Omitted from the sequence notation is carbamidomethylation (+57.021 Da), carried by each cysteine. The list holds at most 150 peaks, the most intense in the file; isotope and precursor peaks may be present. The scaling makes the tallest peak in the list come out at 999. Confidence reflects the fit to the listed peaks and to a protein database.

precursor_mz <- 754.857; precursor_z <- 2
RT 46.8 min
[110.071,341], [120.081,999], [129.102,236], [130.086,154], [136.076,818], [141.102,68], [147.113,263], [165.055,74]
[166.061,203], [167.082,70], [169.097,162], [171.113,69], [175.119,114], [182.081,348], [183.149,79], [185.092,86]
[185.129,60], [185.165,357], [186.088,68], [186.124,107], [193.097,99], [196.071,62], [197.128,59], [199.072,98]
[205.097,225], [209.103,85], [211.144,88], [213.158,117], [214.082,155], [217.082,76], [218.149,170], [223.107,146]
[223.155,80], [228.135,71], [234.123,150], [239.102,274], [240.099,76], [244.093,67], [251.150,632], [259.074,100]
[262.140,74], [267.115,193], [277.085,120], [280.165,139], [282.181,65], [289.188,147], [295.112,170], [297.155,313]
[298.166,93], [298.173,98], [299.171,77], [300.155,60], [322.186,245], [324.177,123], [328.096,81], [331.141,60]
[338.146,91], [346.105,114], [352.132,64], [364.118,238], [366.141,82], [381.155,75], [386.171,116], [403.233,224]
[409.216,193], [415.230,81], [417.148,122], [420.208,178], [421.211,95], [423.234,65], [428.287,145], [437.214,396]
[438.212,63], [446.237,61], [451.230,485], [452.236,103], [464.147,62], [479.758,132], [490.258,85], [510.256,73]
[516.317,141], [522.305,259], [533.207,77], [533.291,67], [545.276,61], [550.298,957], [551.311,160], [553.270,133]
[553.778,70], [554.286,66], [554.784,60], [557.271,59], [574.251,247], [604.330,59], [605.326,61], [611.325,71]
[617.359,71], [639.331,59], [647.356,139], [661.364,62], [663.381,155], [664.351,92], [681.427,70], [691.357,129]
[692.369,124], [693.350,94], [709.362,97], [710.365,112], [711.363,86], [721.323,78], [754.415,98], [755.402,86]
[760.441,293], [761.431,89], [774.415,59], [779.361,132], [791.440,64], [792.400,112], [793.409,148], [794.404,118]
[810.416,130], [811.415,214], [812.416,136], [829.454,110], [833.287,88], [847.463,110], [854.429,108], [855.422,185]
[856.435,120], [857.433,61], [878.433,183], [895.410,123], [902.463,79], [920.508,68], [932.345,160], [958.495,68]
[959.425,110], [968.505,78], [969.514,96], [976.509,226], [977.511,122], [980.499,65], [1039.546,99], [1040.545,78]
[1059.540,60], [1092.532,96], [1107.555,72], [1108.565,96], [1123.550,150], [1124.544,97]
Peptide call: IHAEVPLSEM(+15.99)FGY (confident, 99%)
Monoisotopic mass: 1507.7017 Da; Explained intensity: 42%; Neutral mass: 1507.699 Da
Explained peaks: imm(F) at 120.081; b5 at 550.298; imm(Y) at 136.076; b2 at 251.150; b4 at 451.230; int. HAEV at 437.214; y1 at 182.081; imm(H) at 110.071; b7 at 760.441; y2 at 239.102; a5 at 522.305; int. PLSEM(+15.99) at 574.251; b3 at 322.186; int. SEM(+15.99) at 364.118; b9 at 976.509; b10 at 1123.550; b6 at 647.356; b10-H2O++ at 553.270; b9-H2O++ at 479.758; b6++ at 324.177; b9 13C at 977.511; y3 at 386.171; int. SEM(+15.99)-H2O at 346.105; y8 at 959.425; b8 at 847.463; b8-H2O at 829.454; b4 13C at 452.236; b10 13C at 1124.544; int. HAE at 338.146; b8-H2O++ at 415.230; a2 at 223.155; int. PLSEM(+15.99)F at 721.323; y4 at 533.207; b9-H2O at 958.495; a4 at 423.234; int. M(+15.99)FG at 352.132; int. AEV at 300.155; b10-CH4SO at 1059.540

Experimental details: Cleaved with trypsin. Note that the data were acquired on Q Exactive with HCD fragmentation.